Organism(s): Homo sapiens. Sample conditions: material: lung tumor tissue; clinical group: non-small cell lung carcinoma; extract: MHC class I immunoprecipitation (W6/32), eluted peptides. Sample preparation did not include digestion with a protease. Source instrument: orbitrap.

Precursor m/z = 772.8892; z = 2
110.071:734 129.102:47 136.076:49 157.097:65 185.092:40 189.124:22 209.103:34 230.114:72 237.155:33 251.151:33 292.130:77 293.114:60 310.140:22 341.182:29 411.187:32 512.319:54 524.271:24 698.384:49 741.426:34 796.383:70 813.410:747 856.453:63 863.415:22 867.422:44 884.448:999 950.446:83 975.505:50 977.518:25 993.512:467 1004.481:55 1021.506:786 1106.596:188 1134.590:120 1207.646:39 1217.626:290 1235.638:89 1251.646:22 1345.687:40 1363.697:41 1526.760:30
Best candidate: RLLEGEDAHLTQY
Reliability: very strong
Other candidates: nothing close
Modifications: none; Theoretical neutral mass: 1543.7631 Da; Precursor mass error: +0.5 ppm; Intensity explained: 92%; Bonds covered: 8 of 12; Source protein: Keratin, type I cytoskeletal 17 (KRT17, Q04695); Protein positions: 386-398; Organism: Homo sapiens; Neutral mass: 1543.764 Da; Order not shown by the fragments: R1-E4, G5-E6
What each peak is: 110.071 -> immonium H, 136.076 -> immonium Y, 209.103 -> AH internal, 230.114 -> TQ internal, 251.151 -> HL internal, 292.130 -> y2-H2O, 293.114 -> y2-NH3, 310.140 -> y2, 341.182 -> b6-NH3++, 411.187 -> y3, 512.319 -> b4, 524.271 -> y4, 698.384 -> b6, 796.383 -> b7-NH3, 813.410 -> b7, 856.453 -> a8, 867.422 -> b8-NH3, 884.448 -> b8, 993.512 -> a9, 1004.481 -> b9-NH3, 1021.506 -> b9, 1106.596 -> a10, 1134.590 -> b10, 1207.646 -> a11, 1217.626 -> b11-H2O, 1235.638 -> b11, 1345.687 -> b12-H2O, 1363.697 -> b12